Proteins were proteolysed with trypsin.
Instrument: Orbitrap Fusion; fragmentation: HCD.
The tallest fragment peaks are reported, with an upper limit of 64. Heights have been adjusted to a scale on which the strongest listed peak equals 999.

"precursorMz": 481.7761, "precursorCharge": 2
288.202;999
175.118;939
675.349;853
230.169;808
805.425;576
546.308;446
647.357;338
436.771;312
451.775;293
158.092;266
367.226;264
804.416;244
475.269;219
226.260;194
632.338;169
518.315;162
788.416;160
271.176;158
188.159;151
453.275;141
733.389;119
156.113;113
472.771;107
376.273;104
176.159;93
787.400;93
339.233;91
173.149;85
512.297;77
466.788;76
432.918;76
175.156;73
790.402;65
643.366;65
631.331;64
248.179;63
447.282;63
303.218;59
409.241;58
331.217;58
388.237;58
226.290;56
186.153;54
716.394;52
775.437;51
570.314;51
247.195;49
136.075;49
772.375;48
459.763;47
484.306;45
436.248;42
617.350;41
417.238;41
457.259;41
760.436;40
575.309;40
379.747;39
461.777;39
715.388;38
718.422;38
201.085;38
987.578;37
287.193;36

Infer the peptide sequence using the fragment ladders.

With m/z 481.7761 and charge 2+, the precursor has a neutral mass of 961.538 Da.

y series, read from the C-terminus, beginning at water plus a proton (19.018):
y1 175.118: +156.100 = R
y2 288.202: +113.084 = L/I
y 575.309: +287.107 = maybe T + W; order not shown
y 632.338: +57.029 = G
Subtracting the last y ion from MH+: 330.21 = T with the terminal +229.16

b ions read from the N-terminal end; the starting point is a proton (1.007):
b1 331.217: +330.210 = T with the terminal +229.16
b2 388.237: +57.020 = G
b3 475.269: +87.032 = S
b4 546.308: +71.039 = A
b5 675.349: +129.041 = E
From the final b ion to the whole peptide (MH+ minus water): 269.19 = maybe L/I + R; order not shown

Assigned peptide (tmt)-TGSAELR, theoretical mass 961.540 Da. Caveat: nothing in these steps tells L from I.

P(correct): 90%
Also possible: (tmt)-TGSAEIR [5%]
Identified fragments (first sequence): 158.092 = y1-NH3 | 175.118 = y1 | 201.085 = internal-AE | 230.169 = tag ion | 271.176 = y2-NH3 | 288.202 = y2 | 303.218 = a1 | 331.217 = b1 | 388.237 = b2 | 457.259 = b3-H2O | 472.771 = prec-H2O^2+ | 475.269 = b3 | 518.315 = a4 | 546.308 = b4 | 575.309 = y5 | 632.338 = y6 | 647.357 = a5 | 675.349 = b5